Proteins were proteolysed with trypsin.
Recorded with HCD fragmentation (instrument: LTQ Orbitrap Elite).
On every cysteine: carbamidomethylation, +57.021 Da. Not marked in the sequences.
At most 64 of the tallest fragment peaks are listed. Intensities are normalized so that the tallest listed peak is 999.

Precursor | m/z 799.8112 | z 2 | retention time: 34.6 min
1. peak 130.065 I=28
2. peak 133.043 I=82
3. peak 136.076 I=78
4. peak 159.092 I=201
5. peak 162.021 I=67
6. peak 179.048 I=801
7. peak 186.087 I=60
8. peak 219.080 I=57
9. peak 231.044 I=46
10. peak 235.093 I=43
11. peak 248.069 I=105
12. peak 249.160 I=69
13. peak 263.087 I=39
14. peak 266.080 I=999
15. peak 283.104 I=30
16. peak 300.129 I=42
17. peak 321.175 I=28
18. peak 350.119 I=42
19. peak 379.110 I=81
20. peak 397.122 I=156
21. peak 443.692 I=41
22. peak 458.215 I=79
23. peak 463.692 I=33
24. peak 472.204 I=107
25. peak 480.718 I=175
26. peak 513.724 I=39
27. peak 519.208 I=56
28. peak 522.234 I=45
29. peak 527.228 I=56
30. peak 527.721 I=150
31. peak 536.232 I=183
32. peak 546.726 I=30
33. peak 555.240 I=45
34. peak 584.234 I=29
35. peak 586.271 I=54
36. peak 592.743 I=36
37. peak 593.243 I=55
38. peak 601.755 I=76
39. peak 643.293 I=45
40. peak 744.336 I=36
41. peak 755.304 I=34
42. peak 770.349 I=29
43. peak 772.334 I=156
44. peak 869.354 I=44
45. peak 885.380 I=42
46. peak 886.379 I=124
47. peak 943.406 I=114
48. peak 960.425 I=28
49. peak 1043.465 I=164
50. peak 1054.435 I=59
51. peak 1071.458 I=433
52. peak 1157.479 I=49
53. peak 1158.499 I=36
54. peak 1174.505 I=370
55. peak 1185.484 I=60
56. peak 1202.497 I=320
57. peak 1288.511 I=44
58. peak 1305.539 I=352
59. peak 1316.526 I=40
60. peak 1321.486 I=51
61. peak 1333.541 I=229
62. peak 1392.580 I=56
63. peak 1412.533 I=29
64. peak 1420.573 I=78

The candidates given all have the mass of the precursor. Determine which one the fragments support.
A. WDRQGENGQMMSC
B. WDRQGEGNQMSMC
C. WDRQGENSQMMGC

Option A. Per candidate, the matched b and y ions number 18 for A, 14 for B and 9 for C.

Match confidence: 99%
Assignments: 133.043 = imm C(cam), 159.092 = imm W, 179.048 = y1+, 186.087 = int. QG, 219.080 = int. MS, 235.093 = int. MM-CO, 248.069 = y2-H2O+, 263.087 = int. MM, 266.080 = y2+, 300.129 = int. NGQ, 350.119 = int. MMS, 379.110 = y3-H2O+, 397.122 = y3+, 443.692 = b7++, 458.215 = b3+, 463.692 = b8-NH3++, 472.204 = b8++, 527.228 = b9-H2O++, 527.721 = b9-NH3++, 536.232 = b9++, 586.271 = b4+, 592.743 = b10-H2O++, 593.243 = b10-NH3++, 601.755 = b10++, 643.293 = b5+, 744.336 = a6+, 755.304 = b6-NH3+, 772.334 = b6+, 869.354 = b7-NH3+, 886.379 = b7+, 943.406 = b8+, 1043.465 = a9+, 1054.435 = b9-NH3+, 1071.458 = b9+, 1174.505 = a10+, 1185.484 = b10-NH3+, 1202.497 = b10+, 1305.539 = a11+, 1316.526 = b11-NH3+, 1333.541 = b11+, 1392.580 = a12+, 1412.533 = y12+, 1420.573 = b12+